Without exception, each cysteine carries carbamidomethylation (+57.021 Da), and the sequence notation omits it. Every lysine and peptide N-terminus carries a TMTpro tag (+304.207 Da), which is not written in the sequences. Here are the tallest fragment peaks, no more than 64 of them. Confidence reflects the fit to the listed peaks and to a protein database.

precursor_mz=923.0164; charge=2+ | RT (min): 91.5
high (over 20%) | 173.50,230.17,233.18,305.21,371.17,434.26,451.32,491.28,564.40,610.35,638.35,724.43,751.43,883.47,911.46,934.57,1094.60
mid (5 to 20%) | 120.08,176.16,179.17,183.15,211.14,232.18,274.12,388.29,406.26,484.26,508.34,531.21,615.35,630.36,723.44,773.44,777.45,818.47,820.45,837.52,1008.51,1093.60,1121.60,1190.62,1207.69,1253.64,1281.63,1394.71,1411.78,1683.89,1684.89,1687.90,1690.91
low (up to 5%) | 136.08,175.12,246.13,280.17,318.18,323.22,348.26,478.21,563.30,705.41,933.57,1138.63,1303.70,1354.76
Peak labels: immonium F (120.08); PL-28 internal (183.15); PL internal (211.14); LC-28 internal (246.13); LC internal (274.12); whole tag (305.21); GFL internal (318.18); LCP internal (371.17); a(1) (406.26); b(1) (434.26); y(1) (451.32); GFLC internal (478.21); LCPL internal (484.26); b(2) (491.28); CPLC internal (531.21); y(2) (564.40); a(3) (610.35); b(3) (638.35); a(4) (723.44); y(3) (724.43); b(4) (751.43); y(4) (837.52); a(5) (883.47); b(5) (911.46); y(5) (934.57); b(6) (1008.51); a(7) (1093.60); y(6) (1094.60); b(7) (1121.60); y(7) (1207.69); a(8) (1253.64); b(8) (1281.63); y(8) (1354.76); b(9) (1394.71); y(9) (1411.78)
First choice: EGFLCPLCLK
Probability correct: 99%
Precursor mass error: -0.2 ppm | Matched intensity: 77% | Bonds covered: 9 of 9 | Organism: Rattus norvegicus | Residues whose order the peaks leave open: none

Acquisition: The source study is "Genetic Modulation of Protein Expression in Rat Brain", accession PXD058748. Taxon: Rattus norvegicus. Sample details: material: whole brain. Enzymatic digestion was performed using trypsin. Tandem mass spectra were obtained on Orbitrap Fusion by means of HCD fragmentation.